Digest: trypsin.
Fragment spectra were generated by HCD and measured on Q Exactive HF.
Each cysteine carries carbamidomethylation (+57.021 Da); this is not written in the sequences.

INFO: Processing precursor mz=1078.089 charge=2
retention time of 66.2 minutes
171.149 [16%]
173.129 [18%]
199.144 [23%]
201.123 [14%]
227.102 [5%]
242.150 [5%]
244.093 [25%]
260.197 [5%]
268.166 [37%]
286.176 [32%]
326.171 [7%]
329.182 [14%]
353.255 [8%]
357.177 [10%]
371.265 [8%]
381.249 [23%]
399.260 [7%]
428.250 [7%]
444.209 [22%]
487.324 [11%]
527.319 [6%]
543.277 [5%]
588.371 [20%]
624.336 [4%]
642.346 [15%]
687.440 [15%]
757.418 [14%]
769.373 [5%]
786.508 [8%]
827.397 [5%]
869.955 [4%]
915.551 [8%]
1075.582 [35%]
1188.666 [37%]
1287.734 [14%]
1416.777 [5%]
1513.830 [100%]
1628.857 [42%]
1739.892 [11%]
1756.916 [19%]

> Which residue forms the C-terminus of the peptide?
It is lysine (K).

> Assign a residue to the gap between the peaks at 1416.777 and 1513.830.
The step is 97.053; proline (P) has residue mass 97.053 and matches it.

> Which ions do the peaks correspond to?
{"260.197": "y2 +LK", "487.324": "y5 +GGI", "588.371": "y6 +T", "687.440": "y7 +V", "786.508": "y8 +V", "915.551": "y9 +E", "1075.582": "y10 +C", "1188.666": "y11 +I", "1287.734": "y12 +V", "1416.777": "y13 +E", "1513.830": "y14 +P", "757.418": "y14++", "1628.857": "y15 +D", "1756.916": "y16 +Q", "199.144": "b2 +VV", "286.176": "b3 +S", "399.260": "b4 +I", "527.319": "b5 +Q", "642.346": "b6 +D", "1739.892": "y16-NH3", "869.955": "y16-H2O++", "268.166": "b3-H2O", "381.249": "b4-H2O", "624.336": "b6-H2O", "171.149": "a2", "371.265": "a4", "173.129": "int(SI-CO)", "201.123": "int(SI)", "227.102": "int(PE)", "242.150": "int(IQ)", "244.093": "int(QD)", "326.171": "int(PEV)", "329.182": "int(SIQ)", "357.177": "int(IQD)", "428.250": "int(VSIQ)", "444.209": "int(SIQD)"}

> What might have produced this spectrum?
VVSIQDPEVICEVVTGGILK
Probability: 99%
Alternative assignments: none found

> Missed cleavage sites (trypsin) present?
There are none.

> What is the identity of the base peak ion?
Ion: y14. m/z: 1513.830. Corresponds to the last 14 residues (PEVICEVVTGGILK), charge 1+.

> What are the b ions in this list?
b2, b3, b4, b5 and b6.

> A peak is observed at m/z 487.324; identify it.
m/z 487.324 is identified as y5, representing the last 5 residues (GGILK), charge 1+.